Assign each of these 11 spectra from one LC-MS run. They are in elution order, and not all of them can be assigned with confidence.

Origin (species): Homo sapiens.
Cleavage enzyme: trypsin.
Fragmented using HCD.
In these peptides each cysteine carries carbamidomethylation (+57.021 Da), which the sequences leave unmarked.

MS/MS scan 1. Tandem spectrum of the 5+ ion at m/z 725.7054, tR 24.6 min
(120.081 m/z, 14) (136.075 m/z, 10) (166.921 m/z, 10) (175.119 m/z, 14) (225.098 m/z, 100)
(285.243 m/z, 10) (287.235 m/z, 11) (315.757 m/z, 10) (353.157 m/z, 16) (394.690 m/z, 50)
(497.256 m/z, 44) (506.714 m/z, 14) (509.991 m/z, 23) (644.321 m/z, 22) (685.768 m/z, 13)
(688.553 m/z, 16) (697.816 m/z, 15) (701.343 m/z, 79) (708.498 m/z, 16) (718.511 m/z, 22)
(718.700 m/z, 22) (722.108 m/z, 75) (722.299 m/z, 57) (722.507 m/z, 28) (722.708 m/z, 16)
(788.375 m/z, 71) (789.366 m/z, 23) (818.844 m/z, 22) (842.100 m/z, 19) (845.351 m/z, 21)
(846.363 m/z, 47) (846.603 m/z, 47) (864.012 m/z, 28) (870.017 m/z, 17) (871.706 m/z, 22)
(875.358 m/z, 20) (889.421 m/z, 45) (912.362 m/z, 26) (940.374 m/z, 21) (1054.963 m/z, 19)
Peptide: SHQSSYGQHGSGSSQ[Deamidated]SSGYGQHGSSSGQTSGFGQHR
Reliability: possible
Other possibilities: SHQSSYGQHGSGSSQSSGYGQHGSSSGQTSGFGQHR selected as M+1 (unlikely); SHQSSYGQHGSGSSQSSGYGQ[Deamidated]HGSSSGQTSGFGQHR (unlikely); SHQSSYGQHGSGSSQSSGYGQHGSSSGQ[Deamidated]TSGFGQHR (unlikely)
Fragment ions for the leading candidate: b2 225.098; y6 701.343; parent-H2O^5 722.108; y7 788.375; parent-NH3^5 722.299; y7++ 394.690; y8 889.421; y4 497.256; y5 644.321; y27+++ 871.706; b8 875.358; y21++ 1054.963; b27+++ 870.017; b3 353.157; y1 175.119; imm(F) 120.081; b9++ 506.714; b14-NH3++ 685.768; imm(Y) 136.075

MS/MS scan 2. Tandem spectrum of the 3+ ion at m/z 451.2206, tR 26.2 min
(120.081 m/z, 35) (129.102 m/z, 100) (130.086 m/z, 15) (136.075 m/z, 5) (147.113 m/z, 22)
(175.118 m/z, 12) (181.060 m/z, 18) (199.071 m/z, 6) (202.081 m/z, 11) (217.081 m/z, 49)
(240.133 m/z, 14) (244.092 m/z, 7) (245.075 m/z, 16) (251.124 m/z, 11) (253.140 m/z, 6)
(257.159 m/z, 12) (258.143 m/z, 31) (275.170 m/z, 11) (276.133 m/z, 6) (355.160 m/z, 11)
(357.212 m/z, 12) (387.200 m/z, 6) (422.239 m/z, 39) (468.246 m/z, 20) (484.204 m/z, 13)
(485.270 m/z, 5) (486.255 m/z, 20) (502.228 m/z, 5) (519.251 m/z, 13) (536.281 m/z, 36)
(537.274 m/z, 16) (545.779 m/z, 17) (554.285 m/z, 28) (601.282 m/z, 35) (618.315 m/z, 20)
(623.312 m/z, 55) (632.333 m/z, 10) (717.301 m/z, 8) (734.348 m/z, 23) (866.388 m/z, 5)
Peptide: DEKLN[Deamidated]QSNFQK
Reliability: probable
Fragment ions: y1-H2O 129.102; y5 623.312; a2 217.081; y3 422.239; y4 536.281; b5 601.282; imm(F) 120.081; y2-NH3 258.143; y6-NH3 734.348; y1 147.113; b4 486.255; b4-H2O 468.246; y9-NH3++ 545.779; b2 245.075; y1-NH3 130.086; y4-NH3 519.251; y2-H2O 257.159; internal-KLN[Deamidated] 357.212; y2 275.170; internal-SN 202.081; b3-H2O 355.160; internal-N[Deamidated]Q 244.092; internal-FQ 276.133; internal-KLN[Deamidated]Q 485.270; y7 866.388

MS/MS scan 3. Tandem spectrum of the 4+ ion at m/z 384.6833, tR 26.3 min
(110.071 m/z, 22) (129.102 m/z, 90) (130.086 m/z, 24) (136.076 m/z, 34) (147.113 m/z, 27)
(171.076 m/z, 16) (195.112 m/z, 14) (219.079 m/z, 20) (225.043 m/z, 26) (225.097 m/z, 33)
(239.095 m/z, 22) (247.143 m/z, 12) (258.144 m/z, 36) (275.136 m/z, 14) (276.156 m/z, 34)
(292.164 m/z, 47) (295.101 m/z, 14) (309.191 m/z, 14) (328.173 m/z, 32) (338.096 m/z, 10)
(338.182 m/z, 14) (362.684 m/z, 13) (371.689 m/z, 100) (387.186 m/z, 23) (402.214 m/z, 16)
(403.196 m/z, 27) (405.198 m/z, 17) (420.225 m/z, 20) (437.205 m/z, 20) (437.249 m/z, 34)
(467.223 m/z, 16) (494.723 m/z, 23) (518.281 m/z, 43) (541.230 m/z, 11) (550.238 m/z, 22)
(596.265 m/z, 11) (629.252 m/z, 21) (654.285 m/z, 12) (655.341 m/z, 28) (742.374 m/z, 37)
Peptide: KYQQN[Deamidated]MSHLEEK
Reliability: probable
Other possibilities: KYQQ[Deamidated]NMSHLEEK (unlikely)
The site of the modification is ambiguous.
Fragment ions for the leading candidate: y6++ 371.689; y1-H2O 129.102; b2 292.164; y4 518.281; y6 742.374; y2-H2O 258.144; imm(Y) 136.076; y2 276.156; internal-SH 225.097; y5++ 328.173; y5 655.341; y1 147.113; b3-NH3 403.196; y1-NH3 130.086; y3-H2O 387.186; y8++ 494.723; imm(H) 110.071; y9-NH3++ 550.238; b3 420.225; internal-MS 219.079; y7++ 437.205; y3 405.198; internal-SHLE 467.223; b3-H2O 402.214; b2-NH3 275.136; internal-SHL 338.182; y6-H2O++ 362.684

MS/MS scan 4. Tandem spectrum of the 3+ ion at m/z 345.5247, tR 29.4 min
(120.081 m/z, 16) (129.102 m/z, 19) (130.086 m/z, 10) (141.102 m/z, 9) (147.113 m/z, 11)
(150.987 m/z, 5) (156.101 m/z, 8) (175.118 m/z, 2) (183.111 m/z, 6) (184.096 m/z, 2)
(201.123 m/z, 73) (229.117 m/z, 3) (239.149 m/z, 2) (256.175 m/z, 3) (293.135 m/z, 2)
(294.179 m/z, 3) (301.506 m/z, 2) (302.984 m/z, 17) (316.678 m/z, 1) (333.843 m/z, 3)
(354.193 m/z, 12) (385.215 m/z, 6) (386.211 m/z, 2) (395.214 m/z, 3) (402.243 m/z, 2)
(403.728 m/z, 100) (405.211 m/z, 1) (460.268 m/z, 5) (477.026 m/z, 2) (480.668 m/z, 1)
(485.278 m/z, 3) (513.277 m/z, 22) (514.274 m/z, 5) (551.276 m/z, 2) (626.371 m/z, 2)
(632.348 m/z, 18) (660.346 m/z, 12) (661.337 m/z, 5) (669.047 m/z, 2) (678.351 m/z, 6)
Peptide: DIVREQFK
Reliability: confident
Fragment ions: y6++ 403.728; a2 201.123; internal-VREQ 513.277; y1-H2O 129.102; imm(F) 120.081; y5++ 354.193; y1 147.113; y1-NH3 130.086; internal-VRE 385.215; y7++ 460.268; y2 294.179; internal-VR 256.175; y6-NH3++ 395.214; b2 229.117; y4 551.276; y3-NH3 405.211

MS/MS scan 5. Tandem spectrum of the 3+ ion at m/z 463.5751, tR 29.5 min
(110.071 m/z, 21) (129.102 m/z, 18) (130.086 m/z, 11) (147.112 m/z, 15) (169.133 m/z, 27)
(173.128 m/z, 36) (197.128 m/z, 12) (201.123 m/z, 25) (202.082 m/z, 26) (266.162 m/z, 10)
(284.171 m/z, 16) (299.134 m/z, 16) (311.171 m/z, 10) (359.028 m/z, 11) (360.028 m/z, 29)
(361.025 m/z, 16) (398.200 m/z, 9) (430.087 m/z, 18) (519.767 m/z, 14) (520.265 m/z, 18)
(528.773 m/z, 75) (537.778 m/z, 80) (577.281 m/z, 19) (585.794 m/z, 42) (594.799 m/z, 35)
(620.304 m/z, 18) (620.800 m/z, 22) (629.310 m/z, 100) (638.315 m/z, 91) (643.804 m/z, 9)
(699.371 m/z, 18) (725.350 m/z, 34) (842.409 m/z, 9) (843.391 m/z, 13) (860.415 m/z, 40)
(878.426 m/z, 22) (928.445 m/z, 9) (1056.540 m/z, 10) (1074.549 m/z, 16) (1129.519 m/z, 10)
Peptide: ISNPVYRM[Oxidation]QHK
Reliability: confident
Fragment ions: y10-H2O++ 629.310; y10++ 638.315; y8++ 537.778; a2 173.128; y9++ 594.799; internal-PV-CO 169.133; internal-SN 202.082; b2 201.123; y6 878.426; imm(H) 110.071; y1-H2O 129.102; y8 1074.549; internal-SNP 299.134; y2 284.171; y1 147.112; internal-PV 197.128; y1-NH3 130.086; internal-NPV 311.171; y2-H2O 266.162; internal-SNPV 398.200

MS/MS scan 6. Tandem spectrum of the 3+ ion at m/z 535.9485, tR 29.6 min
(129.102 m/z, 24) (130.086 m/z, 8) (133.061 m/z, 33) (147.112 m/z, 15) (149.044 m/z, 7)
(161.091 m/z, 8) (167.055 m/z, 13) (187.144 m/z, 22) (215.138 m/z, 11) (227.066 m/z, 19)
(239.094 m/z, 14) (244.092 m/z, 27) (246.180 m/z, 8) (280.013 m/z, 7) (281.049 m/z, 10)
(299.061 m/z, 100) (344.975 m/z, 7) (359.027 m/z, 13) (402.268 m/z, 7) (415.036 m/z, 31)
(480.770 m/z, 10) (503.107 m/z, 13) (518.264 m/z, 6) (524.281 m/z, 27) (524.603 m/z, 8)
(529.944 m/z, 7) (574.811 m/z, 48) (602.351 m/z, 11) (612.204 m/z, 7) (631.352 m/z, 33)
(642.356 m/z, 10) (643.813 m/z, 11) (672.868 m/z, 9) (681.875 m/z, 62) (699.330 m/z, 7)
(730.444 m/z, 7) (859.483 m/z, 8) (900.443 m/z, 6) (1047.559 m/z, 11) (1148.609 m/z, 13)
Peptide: N[Deamidated]QTLTSTEKAEGVVK
Reliability: possible
Other possibilities: NQ[Deamidated]TLTSTEKAEGVVK (possible)
The site of the modification is ambiguous.
Fragment ions for the leading candidate: y13++ 681.875; y11++ 574.811; y12++ 631.352; y10++ 524.281; b2 244.092; y1-H2O 129.102; internal-TL-CO 187.144; b2-NH3 227.066; y1 147.112; y11 1148.609; y10 1047.559; y6 602.351; internal-TL 215.138; y9++ 480.770; y13-H2O++ 672.868; y1-NH3 130.086; y2 246.180; y8 859.483; y7 730.444; y4 402.268; parent-H2O+++ 529.944

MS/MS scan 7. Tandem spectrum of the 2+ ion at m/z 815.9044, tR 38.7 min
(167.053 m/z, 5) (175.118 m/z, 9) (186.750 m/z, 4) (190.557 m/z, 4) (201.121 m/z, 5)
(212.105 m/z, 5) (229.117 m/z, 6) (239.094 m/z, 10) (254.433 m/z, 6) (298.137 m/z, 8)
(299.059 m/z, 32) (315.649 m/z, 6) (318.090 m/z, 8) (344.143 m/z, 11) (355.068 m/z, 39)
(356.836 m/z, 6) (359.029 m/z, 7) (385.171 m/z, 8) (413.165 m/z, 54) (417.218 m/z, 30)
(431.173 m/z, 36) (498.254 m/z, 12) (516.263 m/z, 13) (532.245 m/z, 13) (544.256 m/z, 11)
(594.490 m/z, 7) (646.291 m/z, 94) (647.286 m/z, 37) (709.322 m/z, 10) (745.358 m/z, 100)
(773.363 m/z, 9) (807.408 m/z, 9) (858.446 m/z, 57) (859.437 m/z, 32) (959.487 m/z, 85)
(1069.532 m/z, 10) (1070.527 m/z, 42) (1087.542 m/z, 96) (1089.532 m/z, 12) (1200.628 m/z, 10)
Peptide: LN[Deamidated]DSIQTLVNDNQR
Reliability: confident
Fragment ions: y6 745.358; y9 1087.542; y5 646.291; y8 959.487; y7 858.446; b4-H2O 413.165; y9-NH3 1070.527; b4 431.173; y3 417.218; a5 516.263; y4 532.245; b5 544.256; b3 344.143; y10 1200.628; y9-H2O 1069.532; b7 773.363; y1 175.118; internal-N[Deamidated]DS 318.090; b2 229.117; a2 201.121

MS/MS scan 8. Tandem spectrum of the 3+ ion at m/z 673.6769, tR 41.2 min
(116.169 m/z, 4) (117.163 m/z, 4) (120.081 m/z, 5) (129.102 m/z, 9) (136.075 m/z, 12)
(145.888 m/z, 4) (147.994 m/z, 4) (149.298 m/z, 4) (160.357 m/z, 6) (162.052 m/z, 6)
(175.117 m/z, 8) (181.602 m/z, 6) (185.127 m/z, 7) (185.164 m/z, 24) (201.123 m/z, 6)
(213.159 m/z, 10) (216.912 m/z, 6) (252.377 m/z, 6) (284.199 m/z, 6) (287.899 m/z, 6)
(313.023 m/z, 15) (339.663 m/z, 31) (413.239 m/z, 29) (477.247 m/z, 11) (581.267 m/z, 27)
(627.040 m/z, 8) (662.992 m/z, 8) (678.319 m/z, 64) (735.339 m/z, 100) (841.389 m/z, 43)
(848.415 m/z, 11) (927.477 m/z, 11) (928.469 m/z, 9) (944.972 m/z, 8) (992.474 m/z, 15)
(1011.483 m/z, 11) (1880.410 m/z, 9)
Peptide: LVAQLDTEGVGSLGPGYEGR selected as M+1
Reliability: probable
Fragment ions: y7 735.339; y6 678.319; y6++ 339.663; y5 581.267; a2 185.164; y10 992.474; imm(Y) 136.075; b9 927.477; y8 848.415; b2 213.159; y1 175.117; b3 284.199; internal-SL 201.123

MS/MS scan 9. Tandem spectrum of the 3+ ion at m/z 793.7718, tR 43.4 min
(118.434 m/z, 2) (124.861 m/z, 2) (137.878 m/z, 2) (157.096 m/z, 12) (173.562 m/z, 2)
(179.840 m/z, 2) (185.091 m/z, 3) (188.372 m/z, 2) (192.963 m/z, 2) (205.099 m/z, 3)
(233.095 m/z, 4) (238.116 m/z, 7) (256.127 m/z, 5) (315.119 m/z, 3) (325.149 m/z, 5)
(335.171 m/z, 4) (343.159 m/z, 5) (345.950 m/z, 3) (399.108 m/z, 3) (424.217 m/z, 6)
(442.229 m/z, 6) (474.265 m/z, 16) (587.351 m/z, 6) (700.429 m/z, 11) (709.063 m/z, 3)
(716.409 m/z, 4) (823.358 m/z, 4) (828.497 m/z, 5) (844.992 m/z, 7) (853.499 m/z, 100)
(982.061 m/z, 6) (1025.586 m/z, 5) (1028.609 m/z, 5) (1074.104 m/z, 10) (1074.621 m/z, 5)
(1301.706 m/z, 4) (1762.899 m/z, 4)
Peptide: TMPSASVPPNKIQSLQILPTTR
Reliability: probable
Fragment ions: y15++ 853.499; y4 474.265; internal-PS-CO 157.096; y6 700.429; y20++ 1074.104; y15-NH3++ 844.992; internal-PSA-H2O 238.116; y18++ 982.061; internal-PSASV 442.229; y5 587.351; internal-PSAS 343.159; y19++ 1025.586; internal-PSA 256.127; y7 828.497; y9 1028.609; y20+++ 716.409; b2 233.095; a2 205.099; internal-PS 185.091

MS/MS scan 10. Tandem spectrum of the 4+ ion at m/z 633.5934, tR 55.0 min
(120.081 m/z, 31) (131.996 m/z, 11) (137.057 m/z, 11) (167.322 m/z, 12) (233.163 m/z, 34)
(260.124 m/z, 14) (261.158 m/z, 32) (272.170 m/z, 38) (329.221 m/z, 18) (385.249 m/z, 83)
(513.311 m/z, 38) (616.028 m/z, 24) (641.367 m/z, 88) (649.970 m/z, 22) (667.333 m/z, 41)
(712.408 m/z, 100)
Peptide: FLLQSGLKDSEDITGTLAQQLPR selected as M+1
Reliability: probable
Fragment ions: y6 712.408; y5 641.367; y3 385.249; b12++ 667.333; y2 272.170; y4 513.311; a2 233.163; b2 261.158; imm(F) 120.081; internal-TGT 260.124

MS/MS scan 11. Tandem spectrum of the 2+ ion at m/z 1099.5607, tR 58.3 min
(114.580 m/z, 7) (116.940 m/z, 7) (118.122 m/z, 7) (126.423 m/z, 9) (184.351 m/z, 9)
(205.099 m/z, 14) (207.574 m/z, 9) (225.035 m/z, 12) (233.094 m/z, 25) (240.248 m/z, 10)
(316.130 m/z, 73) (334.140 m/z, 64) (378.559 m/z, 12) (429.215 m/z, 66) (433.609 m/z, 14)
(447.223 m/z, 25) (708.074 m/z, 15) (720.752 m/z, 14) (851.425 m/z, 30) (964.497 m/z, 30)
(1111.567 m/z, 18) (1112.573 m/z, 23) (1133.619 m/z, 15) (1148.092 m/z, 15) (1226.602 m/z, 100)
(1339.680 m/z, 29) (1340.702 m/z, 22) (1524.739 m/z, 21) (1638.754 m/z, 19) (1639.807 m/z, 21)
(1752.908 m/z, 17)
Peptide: TMTIINNAIDFIQDNYALK
Reliability: probable
Fragment ions: y10 1226.602; b3-H2O 316.130; b4-H2O 429.215; b3 334.140; y8 964.497; y7 851.425; y11 1339.680; b2 233.094; b4 447.223; y9 isotope 1112.573; y13 1524.739; y9 1111.567; a2 205.099